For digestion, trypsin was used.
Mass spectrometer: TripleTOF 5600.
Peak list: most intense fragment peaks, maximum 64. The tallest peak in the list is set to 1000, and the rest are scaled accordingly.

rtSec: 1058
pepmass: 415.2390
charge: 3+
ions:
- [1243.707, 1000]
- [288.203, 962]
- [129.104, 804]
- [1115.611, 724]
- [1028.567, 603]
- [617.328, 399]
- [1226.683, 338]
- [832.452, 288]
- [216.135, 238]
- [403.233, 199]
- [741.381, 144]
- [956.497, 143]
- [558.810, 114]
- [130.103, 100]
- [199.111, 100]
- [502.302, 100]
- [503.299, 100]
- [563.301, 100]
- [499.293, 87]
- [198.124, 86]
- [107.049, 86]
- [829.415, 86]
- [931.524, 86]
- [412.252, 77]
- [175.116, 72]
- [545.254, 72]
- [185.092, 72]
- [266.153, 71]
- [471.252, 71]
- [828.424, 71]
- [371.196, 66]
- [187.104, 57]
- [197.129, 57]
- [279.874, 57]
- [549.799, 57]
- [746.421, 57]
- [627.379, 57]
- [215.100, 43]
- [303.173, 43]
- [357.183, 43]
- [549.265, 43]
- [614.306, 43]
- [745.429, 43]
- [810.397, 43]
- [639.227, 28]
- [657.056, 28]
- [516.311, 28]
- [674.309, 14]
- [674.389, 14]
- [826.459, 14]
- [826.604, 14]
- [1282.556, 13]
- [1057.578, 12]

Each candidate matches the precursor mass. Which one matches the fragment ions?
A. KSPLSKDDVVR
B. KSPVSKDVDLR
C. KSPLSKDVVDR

Selected: B, KSPVSKDVDLR. The b and y ion matches total 5 for A, 15 for B and 5 for C.

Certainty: almost certain, 99%
Assigned peaks:
175.116  y1
185.092  internal SP
197.129  internal PV
198.124  b2-H2O
199.111  b2-NH3
216.135  b2
288.203  y2
371.196  internal SPVS
403.233  y3
412.252  b4
499.293  b5
502.302  y4
549.799  y10-NH3^2
617.328  y5
627.379  b6
745.429  y6
832.452  y7
931.524  y8
956.497  b9
1028.567  y9
1115.611  y10
1243.707  p